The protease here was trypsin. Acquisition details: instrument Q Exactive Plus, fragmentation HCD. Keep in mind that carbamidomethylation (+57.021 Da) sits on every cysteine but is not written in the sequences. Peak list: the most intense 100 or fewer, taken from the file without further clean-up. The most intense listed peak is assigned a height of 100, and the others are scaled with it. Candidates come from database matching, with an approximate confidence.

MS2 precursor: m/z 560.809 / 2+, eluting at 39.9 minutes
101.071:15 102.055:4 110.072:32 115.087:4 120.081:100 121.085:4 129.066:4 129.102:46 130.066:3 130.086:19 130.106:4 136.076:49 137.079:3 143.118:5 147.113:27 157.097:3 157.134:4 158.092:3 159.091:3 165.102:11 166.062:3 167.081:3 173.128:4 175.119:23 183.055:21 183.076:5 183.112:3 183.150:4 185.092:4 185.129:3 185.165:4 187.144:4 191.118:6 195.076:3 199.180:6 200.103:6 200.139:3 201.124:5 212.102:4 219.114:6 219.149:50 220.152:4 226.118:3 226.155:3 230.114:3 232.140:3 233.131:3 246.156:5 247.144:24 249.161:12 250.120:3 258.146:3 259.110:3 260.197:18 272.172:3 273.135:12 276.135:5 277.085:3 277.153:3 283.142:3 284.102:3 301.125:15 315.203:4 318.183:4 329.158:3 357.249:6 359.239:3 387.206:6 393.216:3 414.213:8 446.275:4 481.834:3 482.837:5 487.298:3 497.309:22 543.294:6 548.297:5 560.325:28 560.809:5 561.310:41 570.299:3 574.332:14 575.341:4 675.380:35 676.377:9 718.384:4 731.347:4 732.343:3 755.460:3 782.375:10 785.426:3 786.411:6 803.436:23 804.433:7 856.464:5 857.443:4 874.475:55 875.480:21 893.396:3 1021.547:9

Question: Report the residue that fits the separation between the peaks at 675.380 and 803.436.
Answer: The two peaks differ by 128.056; this matches glutamine (Q), residue mass 128.059.

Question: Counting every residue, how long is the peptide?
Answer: The peptide is 10 residues long.

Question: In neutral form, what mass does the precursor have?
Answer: 1119.603 Da, found by subtracting 1.00728 from the m/z and multiplying the difference by 2.

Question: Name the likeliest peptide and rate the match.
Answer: VFAQTSQLAR - 99%

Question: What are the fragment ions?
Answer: 120.081 (imm F) | 874.475 (y8) | 219.149 (a2) | 675.380 (y6) | 247.144 (b2) | 803.436 (y7) | 175.119 (y1) | 875.480 (y8 M+1) | 101.071 (imm Q) | 574.332 (y5) | 676.377 (y6 M+1) | 1021.547 (y9) | 804.433 (y7 M+1) | 200.103 (internal AQ) | 219.114 (internal FA) | 786.411 (y7-17) | 191.118 (internal FA-28) | 246.156 (y2) | 560.809 (p(2+)) | 856.464 (y8-18) | 857.443 (b8-18) | 220.152 (a2 M+1) | 121.085 (imm F M+1) | 318.183 (b3) | 212.102 (internal QT-18) | 157.134 (internal LA-28) | 575.341 (y5 M+1) | 359.239 (y3) | 487.298 (y4) | 785.426 (y7-18) | 185.129 (internal LA) | 158.092 (y1-17) | 230.114 (internal QT) | 393.216 (y7-18(2+))

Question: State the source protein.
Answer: Zinc finger protein 160 (ZNF160, Q9HCG1), residues 573 to 582.

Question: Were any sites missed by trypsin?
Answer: Missed cleavages: none.